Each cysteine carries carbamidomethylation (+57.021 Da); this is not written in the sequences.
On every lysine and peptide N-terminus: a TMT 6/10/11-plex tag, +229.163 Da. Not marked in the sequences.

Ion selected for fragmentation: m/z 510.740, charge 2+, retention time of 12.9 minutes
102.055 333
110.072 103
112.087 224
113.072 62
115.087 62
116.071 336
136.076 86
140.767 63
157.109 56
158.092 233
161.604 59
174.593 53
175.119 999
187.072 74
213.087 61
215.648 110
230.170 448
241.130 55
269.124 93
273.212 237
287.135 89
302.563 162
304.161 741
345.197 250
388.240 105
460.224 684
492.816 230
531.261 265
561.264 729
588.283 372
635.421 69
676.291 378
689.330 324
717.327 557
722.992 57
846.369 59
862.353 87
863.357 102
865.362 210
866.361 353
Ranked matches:
1. DDAGEER	90%
Formula: C37[13C]4H66N11[15N]O18
Theoretical neutral mass: 1019.4723 Da
Explained intensity: 71%
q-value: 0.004
Precursor neutral mass: 1019.465 Da
Peak identities: 175.119 y1 | 304.161 y2 | 561.264 y5 | 460.224 b2 | 717.327 b5 | 230.170 tag ion | 676.291 y6 | 588.283 b4 | 102.055 E immonium | 689.330 a5 | 531.261 b3 | 345.197 b1 | 158.092 y1-NH3 | 112.087 R-NH3 immonium | 287.135 y2-NH3 | 187.072 internal DA | 846.369 b6 | 157.109 y1-H2O

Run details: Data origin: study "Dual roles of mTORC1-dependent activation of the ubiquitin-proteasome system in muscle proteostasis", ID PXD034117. The sample analysed here came from Mus musculus. Conditions of this sample: material: skeletal muscle. The digestion used trypsin. Instrument: Q Exactive HF.